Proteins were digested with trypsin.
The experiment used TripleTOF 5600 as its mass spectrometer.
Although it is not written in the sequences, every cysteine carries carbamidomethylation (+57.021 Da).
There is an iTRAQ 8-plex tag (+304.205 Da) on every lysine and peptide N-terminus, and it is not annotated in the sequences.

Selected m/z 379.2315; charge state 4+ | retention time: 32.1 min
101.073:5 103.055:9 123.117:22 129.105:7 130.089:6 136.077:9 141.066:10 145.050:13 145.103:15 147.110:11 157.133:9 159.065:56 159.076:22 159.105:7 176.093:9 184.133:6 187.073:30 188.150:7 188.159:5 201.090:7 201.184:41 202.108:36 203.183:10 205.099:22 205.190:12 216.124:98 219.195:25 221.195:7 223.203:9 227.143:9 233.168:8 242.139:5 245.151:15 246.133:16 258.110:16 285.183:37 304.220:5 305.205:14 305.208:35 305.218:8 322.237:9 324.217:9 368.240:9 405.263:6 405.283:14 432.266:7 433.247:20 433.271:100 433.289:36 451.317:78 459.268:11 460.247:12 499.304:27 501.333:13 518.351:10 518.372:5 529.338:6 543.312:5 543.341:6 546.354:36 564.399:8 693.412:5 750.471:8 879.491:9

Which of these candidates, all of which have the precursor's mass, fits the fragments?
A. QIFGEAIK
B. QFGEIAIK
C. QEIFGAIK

Choice A, QIFGEAIK.

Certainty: 0.99
Ion assignments:
int. GEA	258.110
b1+	433.271
y1+	451.317
a2+	518.351
b2+	546.354
y2+	564.399
b3+	693.412
b5+	879.491